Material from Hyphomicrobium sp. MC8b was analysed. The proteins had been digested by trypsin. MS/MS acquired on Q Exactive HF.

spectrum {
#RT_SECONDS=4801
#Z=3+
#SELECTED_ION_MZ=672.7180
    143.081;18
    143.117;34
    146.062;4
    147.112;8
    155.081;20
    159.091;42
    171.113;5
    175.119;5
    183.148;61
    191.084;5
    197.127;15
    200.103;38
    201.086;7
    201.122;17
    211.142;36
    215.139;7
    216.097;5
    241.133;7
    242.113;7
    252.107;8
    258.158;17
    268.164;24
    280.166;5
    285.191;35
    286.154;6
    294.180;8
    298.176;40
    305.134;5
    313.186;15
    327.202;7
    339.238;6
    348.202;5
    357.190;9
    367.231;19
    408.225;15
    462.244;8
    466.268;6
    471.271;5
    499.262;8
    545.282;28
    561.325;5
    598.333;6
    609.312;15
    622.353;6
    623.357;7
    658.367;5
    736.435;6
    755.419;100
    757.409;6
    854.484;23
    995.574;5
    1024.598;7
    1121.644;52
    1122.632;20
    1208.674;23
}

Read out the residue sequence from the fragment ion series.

The precursor, m/z 672.7180 with charge state 3+, has neutral mass 2015.132 Da.

y ladder as read from the C-terminus, with water plus a proton (19.018) as the base:
y1 147.112: +128.094 = K
y2 294.180: +147.068 = F
y3 408.225: +114.045 = N
y4 545.282: +137.057 = H
y5 658.367: +113.085 = L/I
y6 755.419: +97.052 = P
y7 854.484: +99.065 = V
y9 1024.598: +170.114 = a gap that fits A + V, or G + L/I (order open)
y10 1121.644: +97.046 = P
y11 1208.674: +87.030 = S
What remains between the final y ion and the whole peptide (MH+)? 807.47 = an unresolved gap

From a start of one proton (1.007), the b ions read from the N-terminal end:
b2 143.081: +142.074 = tentatively A + A
b3 200.103: +57.022 = G
b4 313.186: +113.083 = L/I
b5 499.262: +186.076 = W
b6 598.333: +99.071 = V

Between the cleavages of b 598.333 and y 1208.674, by the precursor mass: 210.14 = a gap that fits L/I + P (order open)

These steps get as far as {142.074}GLWV{210.14}SP{170.114}VPLHNFK, leaving the gaps open. L stands for leucine or isoleucine, which have the same mass.

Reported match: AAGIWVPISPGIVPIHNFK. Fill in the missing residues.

142.074: AA, 142.074 by calculation
210.14: PI, 210.137 by calculation
170.114: GI, 170.106 by calculation
Whole peptide: calculated 2015.136 Da, measured 2015.132.

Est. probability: 99%
Explained peaks: 143.081 [b2], 143.117 [internal GI-CO], 147.112 [y1], 155.081 [internal PG], 159.091 [immonium W], 171.113 [internal GI], 183.148 [internal PI-CO], 197.127 [internal VP], 200.103 [b3], 201.122 [internal IS], 211.142 [internal PI], 242.113 [internal SPG], 252.107 [internal HN], 258.158 [internal WV-CO], 268.164 [internal PGI], 280.166 [internal PIS-H2O], 285.191 [a4], 286.154 [internal WV], 294.180 [y2], 298.176 [internal PIS], 313.186 [b4], 348.202 [internal PIH], 357.190 [internal GIW], 367.231 [internal PGIV], 408.225 [y3], 462.244 [internal PIHN], 471.271 [a5], 499.262 [b5], 545.282 [y4], 561.325 [y10++], 598.333 [b6], 609.312 [internal PIHNF], 658.367 [y5], 755.419 [y6], 854.484 [y7], 1024.598 [y9], 1121.644 [y10], 1208.674 [y11]